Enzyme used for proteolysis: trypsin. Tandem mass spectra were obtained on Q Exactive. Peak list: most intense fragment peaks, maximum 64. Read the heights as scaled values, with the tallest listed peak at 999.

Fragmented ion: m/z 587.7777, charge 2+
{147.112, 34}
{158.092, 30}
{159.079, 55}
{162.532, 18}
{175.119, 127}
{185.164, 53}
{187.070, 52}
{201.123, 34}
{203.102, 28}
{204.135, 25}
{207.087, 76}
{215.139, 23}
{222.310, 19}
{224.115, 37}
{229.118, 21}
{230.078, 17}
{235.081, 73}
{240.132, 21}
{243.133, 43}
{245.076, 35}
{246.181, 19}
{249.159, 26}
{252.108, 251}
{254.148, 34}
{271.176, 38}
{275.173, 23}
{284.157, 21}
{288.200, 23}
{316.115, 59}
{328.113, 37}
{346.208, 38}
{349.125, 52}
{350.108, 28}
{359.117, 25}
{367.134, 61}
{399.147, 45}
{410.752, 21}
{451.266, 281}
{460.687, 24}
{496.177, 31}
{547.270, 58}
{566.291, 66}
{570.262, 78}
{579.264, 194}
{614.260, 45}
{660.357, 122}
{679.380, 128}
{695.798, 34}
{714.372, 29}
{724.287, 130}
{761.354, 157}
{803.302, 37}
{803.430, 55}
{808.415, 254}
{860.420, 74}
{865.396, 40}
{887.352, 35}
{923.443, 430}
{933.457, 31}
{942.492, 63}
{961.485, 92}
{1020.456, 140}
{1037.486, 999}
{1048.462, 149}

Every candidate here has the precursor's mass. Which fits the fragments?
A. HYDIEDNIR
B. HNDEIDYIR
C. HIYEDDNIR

Candidate B. Tally of matched b and y ions: 4 for A, 13 for B and 5 for C.

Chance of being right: 0.99
Peak labels:
m/z 1037.49: y8
m/z 923.44: y7
m/z 451.27: y3
m/z 808.42: y6
m/z 252.11: b2
m/z 579.26: prec-NH3 2+
m/z 1020.46: y8-NH3
m/z 724.29: b6
m/z 679.38: y5
m/z 175.12: y1
m/z 235.08: b2-NH3
m/z 566.29: y4
m/z 367.13: b3
m/z 349.13: b3-H2O
m/z 243.13: int. EI
m/z 271.18: y2-NH3
m/z 224.12: a2
m/z 887.35: b7
m/z 245.08: int. DE
m/z 201.12: int. ID-CO
m/z 496.18: b4
m/z 158.09: y1-NH3
m/z 350.11: b3-NH3
m/z 359.12: int. NDE
m/z 215.14: int. EI-CO
m/z 288.20: y2
m/z 229.12: int. ID
m/z 230.08: int. ND